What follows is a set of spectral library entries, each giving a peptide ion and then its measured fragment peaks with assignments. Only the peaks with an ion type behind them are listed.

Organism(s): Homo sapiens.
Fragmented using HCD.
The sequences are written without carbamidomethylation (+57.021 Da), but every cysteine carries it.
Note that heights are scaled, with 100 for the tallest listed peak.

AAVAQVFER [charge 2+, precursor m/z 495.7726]
• 115.087=10 a2
• 120.081=1 immonium F
• 143.082=16 b2
• 143.118=7 AV-CO internal
• 171.113=9 AV internal
• 175.119=13 y1
• 200.103=6 AQ internal
• 242.150=21 b3
• 277.120=2 FE internal
• 299.172=9 VAQ internal
• 304.162=6 y2
• 313.187=2 b4
• 330.677=8 y5-H2O++
• 434.203=2 y3-NH3
• 451.230=20 y3
• 550.298=30 y4
• 660.341=6 y5-H2O
• 661.335=9 y5-NH3
• 678.356=40 y5
• 749.394=100 y6
• 848.460=27 y7
• 919.495=2 y8
ID confidence: 0.99

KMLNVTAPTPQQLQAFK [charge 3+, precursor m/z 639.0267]
• 129.103=26 y1-H2O
• 130.087=10 y1-NH3
• 147.114=15 y1
• 171.114=20 PT-CO internal
• 199.109=15 PT internal
• 226.121=22 PQ internal
• 294.184=17 y2
• 335.194=29 b6-H2O++
• 354.180=18 PQQ internal
• 365.220=15 y3
• 370.712=11 b7-H2O++
• 467.266=9 PQQL internal
• 470.247=9 b4-NH3
• 471.760=15 y8-NH3++
• 480.274=100 y8++
• 493.282=14 y4
• 570.320=15 y10-H2O++
• 586.343=20 b5
• 606.367=19 y5
• 666.362=10 PQQLQA internal
• 669.384=14 b6-H2O
• 687.393=14 b6
• 717.402=12 y6-NH3
• 734.424=29 y6
• 740.423=12 b7-H2O
• 741.406=13 b7-NH3
• 758.430=87 b7
• 845.462=16 y7-NH3
• 862.485=24 y7
• 938.529=12 b9-H2O
• 956.531=33 b9
• 959.539=95 y8
• 1139.632=14 y10-H2O
• 1157.640=11 y10
ID confidence: 0.99

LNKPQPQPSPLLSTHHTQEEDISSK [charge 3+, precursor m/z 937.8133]
• 110.071=13 immonium H
• 129.102=100 y1-H2O
• 130.086=5 y1-NH3
• 147.112=10 y1
• 198.123=11 PQ-CO internal
• 226.118=76 PQ internal
• 228.134=14 b2
• 234.144=15 y2
• 243.144=17 NK internal
• 321.175=22 y3
• 339.200=9 b3-NH3
• 354.214=5 KPQ internal
• 356.227=7 b3
• 410.203=5 PQPS internal
• 434.259=21 y4
• 451.228=7 PQPQ internal
• 453.282=5 b4
• 549.285=6 y5
• 581.338=12 b5
• 587.271=5 y10++
• 862.100=8 y23+++
• 862.436=15 y23+++ 13C
• 911.447=5 y16++
• 994.490=6 y18-H2O++
• 1003.493=29 y18++
• 1036.470=10 y9
• 1107.040=6 y20-H2O++
• 1116.047=33 y20++
• 1116.549=55 y20++ 13C
• 1171.569=5 y21-NH3++
• 1173.534=13 y10
• 1189.582=7 b21++
• 1219.599=6 y22-H2O++
ID confidence: 0.99

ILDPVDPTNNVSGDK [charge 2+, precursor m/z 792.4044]
• 129.103=18 y1-H2O
• 130.087=8 y1-NH3
• 147.114=20 y1
• 169.135=25 PV-CO internal
• 185.093=8 DP-CO internal
• 197.130=38 PV internal
• 199.182=42 a2
• 213.088=16 DP internal
• 227.177=22 b2
• 312.157=49 DPV internal
• 326.173=24 LDP internal
• 342.204=21 b3
• 406.196=12 y4
• 427.185=22 DPVD internal
• 621.805=55 y12++
• 679.317=11 y13++
• 931.454=100 y9
• 1046.481=62 y10
• 1145.551=12 y11
• 1242.603=41 y12
• 1357.631=24 y13
ID confidence: 0.99